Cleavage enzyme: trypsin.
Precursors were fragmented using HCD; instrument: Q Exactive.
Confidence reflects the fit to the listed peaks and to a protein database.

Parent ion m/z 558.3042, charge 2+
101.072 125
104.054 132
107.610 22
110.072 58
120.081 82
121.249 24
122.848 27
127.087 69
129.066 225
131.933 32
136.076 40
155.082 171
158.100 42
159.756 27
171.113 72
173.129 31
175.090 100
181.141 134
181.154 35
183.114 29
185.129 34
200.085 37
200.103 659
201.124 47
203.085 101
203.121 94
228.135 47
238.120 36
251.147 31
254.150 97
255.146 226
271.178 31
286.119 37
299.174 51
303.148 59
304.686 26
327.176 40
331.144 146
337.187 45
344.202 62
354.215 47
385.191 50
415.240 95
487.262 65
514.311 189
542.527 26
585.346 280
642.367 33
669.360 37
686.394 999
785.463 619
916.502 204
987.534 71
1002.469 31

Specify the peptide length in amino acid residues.
Residue count: 11.

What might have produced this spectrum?
GAAMVTAVAYR[+6.0201]
Estimated confidence: very high

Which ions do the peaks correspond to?
181.141 (y1), 344.202 (y2), 415.240 (y3), 514.311 (y4), 585.346 (y5), 686.394 (y6), 785.463 (y7), 916.502 (y8), 987.534 (y9), 129.066 (b2), 200.103 (b3), 331.144 (b4), 327.176 (y2-17), 101.072 (a2), 303.148 (a4), 171.113 (AV internal), 173.129 (VT-28 internal), 175.090 (AM-28 internal), 183.114 (VT-18 internal), 201.124 (VT internal), 203.085 (AM internal), 104.054 (M immonium), 136.076 (Y immonium)

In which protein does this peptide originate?
Hexokinase-1 (HK1, P19367), residues 452 to 462 (shared; other genes: 1).

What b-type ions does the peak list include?
b2, b3 and b4.

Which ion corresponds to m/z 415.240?
Ion y3 is the peak at m/z 415.240: the last 3 residues (AYR), charge 1+.